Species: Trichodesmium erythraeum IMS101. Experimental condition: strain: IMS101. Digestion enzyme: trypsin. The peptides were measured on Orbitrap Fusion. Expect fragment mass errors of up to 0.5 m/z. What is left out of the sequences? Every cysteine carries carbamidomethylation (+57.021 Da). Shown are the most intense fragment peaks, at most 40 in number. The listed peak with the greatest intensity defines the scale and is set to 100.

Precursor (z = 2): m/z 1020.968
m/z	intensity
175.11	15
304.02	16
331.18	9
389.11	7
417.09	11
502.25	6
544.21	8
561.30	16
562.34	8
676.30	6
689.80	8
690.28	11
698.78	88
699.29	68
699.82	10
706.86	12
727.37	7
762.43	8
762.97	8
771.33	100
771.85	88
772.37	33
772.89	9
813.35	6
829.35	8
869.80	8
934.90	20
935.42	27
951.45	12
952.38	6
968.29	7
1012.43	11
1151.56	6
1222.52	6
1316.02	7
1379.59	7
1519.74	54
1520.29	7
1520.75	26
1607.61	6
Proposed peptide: GDMIIDGGNSLYEDTERR, probability 99%
Modifications: none | Chemical formula: C83H133N25O33S | Explained intensity: 34% | Cleavages seen: 9 of 17 | Protein match: 6-phosphogluconate dehydrogenase, decarboxylating (Tery_1834, Q114I4) | Location: 95-112 | Protein's organism: Trichodesmium erythraeum | Order not shown by the fragments: G1-D2, I5-D6, G7-L11, Y12-E13, T15-E16
Fragment assignments: y1 at 175.11 | b3 at 304.02 | y2 at 331.18 | a4 at 389.11 | b4 at 417.09 | a5 at 502.25 | y4-NH3 at 544.21 | y4 at 561.30 | y5 at 676.30 | y12-H2O 2+ at 689.80 | y12 2+ at 698.78 | y14 2+ at 813.35 | y16 2+ at 935.42 | y7-NH3 at 951.45 | y7-NH3 isotope at 952.38 | y7 at 968.29 | y9-NH3 at 1151.56 | y12-NH3 at 1379.59 | y14-NH3 at 1607.61